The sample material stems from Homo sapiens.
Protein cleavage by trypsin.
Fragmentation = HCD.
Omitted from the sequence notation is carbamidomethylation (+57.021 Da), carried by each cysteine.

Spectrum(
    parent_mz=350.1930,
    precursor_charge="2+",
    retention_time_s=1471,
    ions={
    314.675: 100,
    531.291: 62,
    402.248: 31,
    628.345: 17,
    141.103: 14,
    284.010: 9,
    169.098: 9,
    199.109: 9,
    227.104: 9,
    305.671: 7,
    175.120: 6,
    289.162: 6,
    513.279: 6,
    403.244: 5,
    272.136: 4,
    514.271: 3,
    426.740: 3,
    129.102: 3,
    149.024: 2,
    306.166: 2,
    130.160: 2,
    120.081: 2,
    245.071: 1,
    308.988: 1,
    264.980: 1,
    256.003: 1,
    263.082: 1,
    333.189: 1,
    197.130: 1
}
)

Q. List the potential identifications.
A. APEINR [almost certain]

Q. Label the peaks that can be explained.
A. y_1 at 175.12 | y_2 at 289.16 | y_3 at 402.25 | y_4 at 531.29 | y_5 at 628.35 | y_5++ at 314.68 | b_2 at 169.10 | y_2-NH3 at 272.14 | y_4-H2O at 513.28 | y_5-H2O++ at 305.67 | y_5-NH3++ at 306.17 | a_2 at 141.10 | int PE-CO at 199.11 | int PE at 227.10

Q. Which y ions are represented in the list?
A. y1, y2, y3, y4 and y5.

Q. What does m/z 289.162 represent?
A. m/z 289.162 = y_2; the last 2 residues (NR), charge 1+.

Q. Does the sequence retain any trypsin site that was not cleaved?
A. None present.